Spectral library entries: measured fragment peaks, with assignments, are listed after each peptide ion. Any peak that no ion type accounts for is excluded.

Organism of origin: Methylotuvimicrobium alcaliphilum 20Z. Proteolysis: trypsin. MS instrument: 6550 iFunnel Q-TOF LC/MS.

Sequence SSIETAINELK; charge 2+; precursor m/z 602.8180
86.098	100% <immonium L/I>
87.100	14% <immonium L/I iso1>
102.055	5% <immonium E>
129.104	5% <y1-H2O>
243.134	28% <int. IE>
270.144	46% <b3-H2O>
288.156	10% <b3>
371.226	5% <y3-H2O>
417.196	17% <b4>
500.239	5% <b5-H2O>
503.284	10% <y4>
506.789	9% <y9-H2O++>
515.793	23% <y9++>
518.246	4% <b5>
571.273	5% <b6-H2O>
593.823	16% <precursor-H2O++>
616.363	17% <y5>
687.404	24% <y6>
702.362	4% <b7>
788.449	40% <y7>
917.494	31% <y8>
1030.571	7% <y9>
Est. probability: 90%

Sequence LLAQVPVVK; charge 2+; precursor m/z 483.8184
70.065	12% <immonium P>
72.080	11% <immonium V>
84.045	5% <immonium Q-NH3>
86.096	100% <immonium L/I>
199.180	88% <a2>
200.103	6% <int. AQ>
227.175	81% <b2>
246.183	9% <y2>
298.214	8% <b3>
370.738	7% <y7++>
427.273	5% <y8++>
442.301	21% <y4>
525.336	7% <b5>
541.371	11% <y5>
669.431	18% <y6>
740.465	85% <y7>
853.554	7% <y8>
Est. probability: 99%

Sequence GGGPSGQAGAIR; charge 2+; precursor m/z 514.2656
70.065	27% <immonium P>
86.096	15% <immonium L/I>
271.177	15% <y2-NH3>
338.144	19% <b5-H2O>
416.260	20% <y4>
428.735	100% <y9++>
457.244	52% <y10++>
487.296	26% <y5>
505.263	26% <precursor-H2O++>
615.355	16% <y6>
672.378	16% <y7>
759.408	26% <y8>
Est. probability: 99%